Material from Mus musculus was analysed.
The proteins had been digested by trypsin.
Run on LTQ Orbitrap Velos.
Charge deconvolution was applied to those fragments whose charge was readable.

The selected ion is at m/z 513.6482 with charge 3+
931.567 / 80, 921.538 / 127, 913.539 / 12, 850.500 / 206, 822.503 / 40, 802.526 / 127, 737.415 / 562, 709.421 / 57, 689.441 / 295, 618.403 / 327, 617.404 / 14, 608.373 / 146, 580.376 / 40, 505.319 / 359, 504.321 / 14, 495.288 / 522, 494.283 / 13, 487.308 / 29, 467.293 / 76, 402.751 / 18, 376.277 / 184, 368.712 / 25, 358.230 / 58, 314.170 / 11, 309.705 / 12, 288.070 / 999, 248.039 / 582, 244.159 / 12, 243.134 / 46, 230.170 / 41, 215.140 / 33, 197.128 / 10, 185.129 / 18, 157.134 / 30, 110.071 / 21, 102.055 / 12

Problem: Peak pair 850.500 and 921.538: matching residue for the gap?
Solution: Observed difference: 71.038. Matching residue: alanine (A). Residue mass: 71.037.

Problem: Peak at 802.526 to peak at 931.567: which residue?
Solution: With a residue mass of 129.043, glutamate (E) matches the gap of 129.041.

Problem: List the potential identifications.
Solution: [TMT6plex]-QHIELALEK[TMT6plex]
Conf.: very strong, 99%
Next best: n/a

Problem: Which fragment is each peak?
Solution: y1 (376.277); y2 (505.319); y3 (618.403); y3^2 (309.705); y4 (689.441); y5 (802.526); y6 (931.567); b1 (358.230); b2 (495.288); b3 (608.373); b4 (737.415); b5 (850.500); b6 (921.538); y2-H2O (487.308); y2-H2O^2 (244.159); a2 (467.293); a3 (580.376); a4 (709.421); a5 (822.503); LA-CO internal (157.134); LA internal (185.129); IE-CO internal (215.140); IE internal (243.134); ELA internal (314.170); immonium E (102.055); immonium H (110.071); intact tag (230.170)

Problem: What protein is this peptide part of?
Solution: MICOS complex subunit Mic60 (Immt, Q8CAQ8), residues 427 to 435.

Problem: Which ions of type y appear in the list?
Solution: y1, y2, y3, y4, y5 and y6.